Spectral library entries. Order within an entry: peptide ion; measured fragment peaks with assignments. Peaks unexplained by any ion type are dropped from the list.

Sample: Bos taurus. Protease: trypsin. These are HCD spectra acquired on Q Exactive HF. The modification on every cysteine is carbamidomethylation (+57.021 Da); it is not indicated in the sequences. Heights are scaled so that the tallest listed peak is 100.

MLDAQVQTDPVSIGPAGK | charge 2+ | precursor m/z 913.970
• 825.4829[100] (y9+)
• 429.2467[95] (y5+)
• 1169.6069[85] (y12+)
• 1268.6886[61] (y13+)
• 629.3632[59] (y7+)
• 1041.5388[53] (y11+)
• 360.1568[53] (b3+)
• 559.2513[44] (b5+)
• 658.3167[39] (b6+)
• 1152.5792[38] (y12-NH3+)
• 372.2188[30] (y4+)
• 431.1942[29] (b4+)
• 940.5145[24] (y10+)
• 217.1355[21] (a2+)
• 315.1288[21] (internal DAQ)
• 689.8723[20] (y14-H2O++)
• 542.3285[15] (y6+)
• 200.1021[12] (internal AQ)
Probability: 99%

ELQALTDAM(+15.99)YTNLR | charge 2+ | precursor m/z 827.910
• 1100.5038[100] (y9+)
• 353.1821[63] (b3-H2O+)
• 424.2183[53] (b4-H2O+)
• 1036.4998[51] (y9-CH4SO+)
• 999.4530[41] (y8+)
• 371.1934[38] (b3+)
• 1284.6261[35] (y11+)
• 1213.5924[33] (y10+)
• 884.4290[32] (y7+)
• 442.2297[31] (b4+)
• 666.3527[29] (y5+)
• 175.1192[24] (y1+)
• 215.1388[21] (a2+)
• 503.2950[18] (y4+)
• 1220.6295[18] (y11-CH4SO+)
• 225.1231[18] (b2-H2O+)
• 813.3859[16] (y6+)
• 935.4632[15] (y8-CH4SO+)
• 820.4273[14] (y7-CH4SO+)
• 402.2464[14] (y3+)
• 242.1496[13] (internal LQ)
• 697.8345[13] (y12-H2O++)
• 313.1863[12] (internal LQA)
• 200.1025[10] (internal QA)
Probability: 99%